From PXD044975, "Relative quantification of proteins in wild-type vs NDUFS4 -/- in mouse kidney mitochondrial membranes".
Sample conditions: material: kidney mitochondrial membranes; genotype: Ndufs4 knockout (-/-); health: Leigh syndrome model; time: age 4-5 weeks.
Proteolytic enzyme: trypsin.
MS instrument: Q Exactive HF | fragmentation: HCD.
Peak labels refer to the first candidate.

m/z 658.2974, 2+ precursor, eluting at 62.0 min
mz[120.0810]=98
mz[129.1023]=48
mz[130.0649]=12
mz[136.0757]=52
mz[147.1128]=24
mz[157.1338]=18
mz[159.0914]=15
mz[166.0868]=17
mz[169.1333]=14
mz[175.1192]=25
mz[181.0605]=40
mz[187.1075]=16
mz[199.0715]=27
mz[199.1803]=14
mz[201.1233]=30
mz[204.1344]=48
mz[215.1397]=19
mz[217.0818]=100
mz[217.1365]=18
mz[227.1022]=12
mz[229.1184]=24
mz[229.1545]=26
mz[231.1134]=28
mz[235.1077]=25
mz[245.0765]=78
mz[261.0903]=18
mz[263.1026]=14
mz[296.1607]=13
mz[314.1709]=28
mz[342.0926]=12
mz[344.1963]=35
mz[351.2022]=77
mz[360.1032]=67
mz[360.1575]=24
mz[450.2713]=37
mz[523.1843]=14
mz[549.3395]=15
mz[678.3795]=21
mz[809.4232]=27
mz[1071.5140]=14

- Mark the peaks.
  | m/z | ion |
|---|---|
| 147.11 | y1 +K |
| 204.13 | y2 +G |
| 351.20 | y3 +F |
| 450.27 | y4 +V |
| 549.34 | y5 +V |
| 678.38 | y6 +E |
| 809.42 | y7 +M |
| 1071.51 | y9 +DF |
| 245.08 | b2 +DE |
| 360.10 | b3 +D |
| 129.10 | y1-H2O |
| 187.11 | y2-NH3 |
| 342.09 | b3-H2O |
| 217.08 | a2 |
| 201.12 | internal-EV-CO |
| 229.12 | internal-EV |
| 235.11 | internal-DF-CO |
| 261.09 | internal-ME |
| 263.10 | internal-DF |
| 360.16 | internal-MEV |
| 523.18 | internal-EDFM |
| 120.08 | imm F |

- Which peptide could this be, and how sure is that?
  DEDFMEVVFGK
Reliability: almost certain, 99%

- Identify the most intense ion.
  m/z 217.0818 represents a2, namely the first 2 residues (DE), charge 1+, minus CO.

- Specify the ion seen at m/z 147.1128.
  Ion y1 is the peak at m/z 147.1128: the last residue (K), charge 1+.